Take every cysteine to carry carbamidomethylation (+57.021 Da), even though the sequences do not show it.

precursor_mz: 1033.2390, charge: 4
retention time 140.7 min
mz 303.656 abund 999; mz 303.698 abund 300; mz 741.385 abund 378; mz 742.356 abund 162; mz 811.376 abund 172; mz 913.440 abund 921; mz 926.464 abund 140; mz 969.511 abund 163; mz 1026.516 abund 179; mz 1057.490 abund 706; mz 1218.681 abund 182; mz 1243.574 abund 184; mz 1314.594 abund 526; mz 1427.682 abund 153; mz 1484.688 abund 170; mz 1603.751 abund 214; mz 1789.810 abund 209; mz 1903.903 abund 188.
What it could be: {"GRLDNDASIDWALGVMNEGNVIADFDSDLIGN[+0.9840]GSHAELK": 0.90}
Calculated monoisotopic mass: 4128.9335 Da; Error: -1.6 ppm; Cleavages seen: 11 of 38; Protein: Fe-S cluster assembly protein SufD (sufD, A0AAX1K0Z8); Protein's organism: Streptococcus mutans; Precursor neutral mass: 4128.927 Da; Stretches of unproven order: G1-A7, S8-D10, V15-I22, A23-D24, F25-L29, G31-N32, G33-K39
Assigned peaks:
mz 303.656 abund 999 (unassigned); mz 303.698 abund 300 (unassigned); mz 741.385 abund 378 (y7); mz 742.356 abund 162 (b7); mz 811.376 abund 172 (b8-18); mz 913.440 abund 921 (y9); mz 926.464 abund 140 (unassigned); mz 969.511 abund 163 (unassigned); mz 1026.516 abund 179 (y10); mz 1057.490 abund 706 (b10); mz 1218.681 abund 182 (unassigned); mz 1243.574 abund 184 (b11); mz 1314.594 abund 526 (b12); mz 1427.682 abund 153 (b13); mz 1484.688 abund 170 (b14); mz 1603.751 abund 214 (y15); mz 1789.810 abund 209 (y17); mz 1903.903 abund 188 (unassigned).

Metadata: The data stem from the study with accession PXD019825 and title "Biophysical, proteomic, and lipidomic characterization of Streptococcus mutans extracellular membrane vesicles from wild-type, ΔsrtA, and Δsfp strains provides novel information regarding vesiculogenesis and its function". Derived from Streptococcus mutans serotype C. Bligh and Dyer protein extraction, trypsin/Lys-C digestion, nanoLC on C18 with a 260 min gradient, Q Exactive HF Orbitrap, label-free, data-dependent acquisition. Experimental condition: material: cytoplasmic membrane; medium: Terleckyj defined medium; genotype: wild type. Digested with trypsin. Measured on Q Exactive HF.